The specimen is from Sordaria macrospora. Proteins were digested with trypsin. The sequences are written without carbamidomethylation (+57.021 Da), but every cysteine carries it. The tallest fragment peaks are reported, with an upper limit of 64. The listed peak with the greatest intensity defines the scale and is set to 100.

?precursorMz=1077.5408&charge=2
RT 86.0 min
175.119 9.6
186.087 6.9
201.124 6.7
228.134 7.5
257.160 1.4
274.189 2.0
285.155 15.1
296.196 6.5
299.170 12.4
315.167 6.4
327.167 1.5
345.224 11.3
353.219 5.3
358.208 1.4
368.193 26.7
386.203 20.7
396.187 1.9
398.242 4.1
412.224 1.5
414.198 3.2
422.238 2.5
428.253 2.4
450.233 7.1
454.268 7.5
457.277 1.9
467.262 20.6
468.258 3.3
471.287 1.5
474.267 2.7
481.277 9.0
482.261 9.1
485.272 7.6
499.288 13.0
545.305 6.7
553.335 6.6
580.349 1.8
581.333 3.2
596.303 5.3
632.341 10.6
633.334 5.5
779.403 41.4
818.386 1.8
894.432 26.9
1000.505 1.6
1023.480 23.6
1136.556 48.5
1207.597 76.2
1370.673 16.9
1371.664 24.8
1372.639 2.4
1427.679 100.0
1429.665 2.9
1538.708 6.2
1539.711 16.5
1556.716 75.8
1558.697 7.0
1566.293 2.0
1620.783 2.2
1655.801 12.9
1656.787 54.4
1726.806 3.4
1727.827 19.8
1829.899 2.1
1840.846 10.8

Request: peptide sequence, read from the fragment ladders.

The precursor is at m/z 1077.5408, its charge is 2+, and its neutral mass is 2153.067 Da.

y ions in order from the C-terminus, measured from water plus a proton (19.018):
y1 175.119: +156.101 = R
y2 274.189: +99.070 = V
y3 345.224: +71.035 = A
y4 474.267: +129.043 = E
y5 545.305: +71.038 = A
y6 632.341: +87.036 = S
y7 779.403: +147.062 = F
y8 894.432: +115.029 = D
y9 1023.480: +129.048 = E
y10 1136.556: +113.076 = L/I
y11 1207.597: +71.041 = A
y12 1370.673: +163.076 = Y
y13 1427.679: +57.006 = G
y14 1556.716: +129.037 = E
y15 1655.801: +99.085 = V
Step from the last y ion to MH+: 498.27 = an open gap

Beginning at a proton (1.007), read the b ions from the N-terminus:
b2 201.124: +200.117 = a gap that may be L/I + S, or T + V (this step gives no order)
b4 428.253: +227.129 = a gap that may be A + R, or L/I + N, or Q + V (this step gives no order)
b5 499.288: +71.035 = A

What the steps support is <gap 200.117><gap 227.129>AVEGYALEDFSAEAVR; they leave the rest open. L stands for leucine or isoleucine, which have the same mass.

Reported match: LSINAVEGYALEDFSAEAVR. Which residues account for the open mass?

200.117 Da is LS, whose residues add up to 200.116.
227.129 Da is IN, whose residues add up to 227.127.
The peptide's calculated mass is 2153.064 Da.

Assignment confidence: near certain
Ion assignments:
* 1427.68 = y13
* 1207.60 = y11
* 1556.72 = y14
* 1136.56 = y10
* 779.40 = y7
* 894.43 = y8
* 1023.48 = y9
* 386.20 = internal-SINA
* 1370.67 = y12
* 1539.71 = y14-NH3
* 285.16 = internal-NAV
* 499.29 = b5
* 1655.80 = y15
* 299.17 = internal-INA
* 345.22 = y3
* 1840.85 = y17
* 632.34 = y6
* 175.12 = y1
* 482.26 = b5-NH3
* 481.28 = b5-H2O
* 228.13 = internal-IN
* 186.09 = internal-NA
* 201.12 = b2
* 545.31 = y5
* 296.20 = b3-H2O
* 315.17 = internal-SIN
* 1538.71 = y14-H2O
* 398.24 = internal-INAV
* 1726.81 = y16
* 581.33 = b6-NH3
* 414.20 = internal-NAVE
* 474.27 = y4
* 428.25 = b4
* 274.19 = y2
* 580.35 = b6-H2O
* 1000.51 = b10-H2O
* 257.16 = y2-NH3